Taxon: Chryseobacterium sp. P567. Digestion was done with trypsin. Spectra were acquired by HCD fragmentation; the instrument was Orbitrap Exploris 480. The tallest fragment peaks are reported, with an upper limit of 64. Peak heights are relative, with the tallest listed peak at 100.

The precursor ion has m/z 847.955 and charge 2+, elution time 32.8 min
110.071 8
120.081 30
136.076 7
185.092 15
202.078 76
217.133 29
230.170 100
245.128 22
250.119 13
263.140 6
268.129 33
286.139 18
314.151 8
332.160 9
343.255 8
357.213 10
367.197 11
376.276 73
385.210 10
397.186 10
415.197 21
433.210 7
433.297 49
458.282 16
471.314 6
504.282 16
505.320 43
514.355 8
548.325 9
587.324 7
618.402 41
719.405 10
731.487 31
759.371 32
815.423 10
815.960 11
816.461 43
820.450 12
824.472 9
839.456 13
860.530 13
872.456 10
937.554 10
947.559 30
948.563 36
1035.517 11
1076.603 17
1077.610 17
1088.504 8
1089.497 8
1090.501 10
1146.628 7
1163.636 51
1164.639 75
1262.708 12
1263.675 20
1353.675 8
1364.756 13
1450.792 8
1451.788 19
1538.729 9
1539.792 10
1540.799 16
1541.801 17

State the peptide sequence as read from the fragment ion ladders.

The precursor m/z of 847.955 at charge 2+ translates to a neutral mass of 1693.895 Da.

Start at 19.018 (water plus a proton) and follow the y series from the C-terminus:
y1 376.276: +357.258 = K(+229.16)
y2 505.320: +129.044 = E
y3 618.402: +113.082 = L/I
y4 731.487: +113.085 = L/I
y5 860.530: +129.043 = E
y6 947.559: +87.029 = S
y7 1076.603: +129.044 = E
y8 1163.636: +87.033 = S
y9 1262.708: +99.072 = V
y11 1450.792: +188.084 = a mass that would fit S + T
What remains between the final y ion and the whole peptide (MH+)? 244.11 = a mass that would fit F + P, or L/I + M

b series, N-terminal end first, starting from the mass of a proton (1.007):
b2 245.128: +244.121 = a mass that would fit F + P, or L/I + M
b3 332.160: +87.032 = S
b4 433.210: +101.050 = T

From these steps alone: <gap 244.121>STVSESELLEK[TMT6plex]. L is written for L/I.

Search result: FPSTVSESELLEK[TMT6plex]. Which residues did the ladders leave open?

- FP: calculated 244.121, observed 244.121
Calculated mass 1693.898 Da; observed 1693.895 Da.

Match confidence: 0.99
Fragment assignments: imm F 120.081; a(2) 217.133; tag ion 230.170; b(2) 245.128; internal-PST-H2O 268.129; internal-PST 286.139; b(3)-H2O 314.151; b(3) 332.160; y(1) 376.276; internal-PSTV 385.210; b(4)-H2O 415.197; b(4) 433.210; y(2) 505.320; y(3) 618.402; y(4) 731.487; y(5) 860.530; y(6) 947.559; y(6) iso1 948.563; y(7) 1076.603; y(7) iso1 1077.610; y(8) 1163.636; y(9) 1262.708; y(11) 1450.792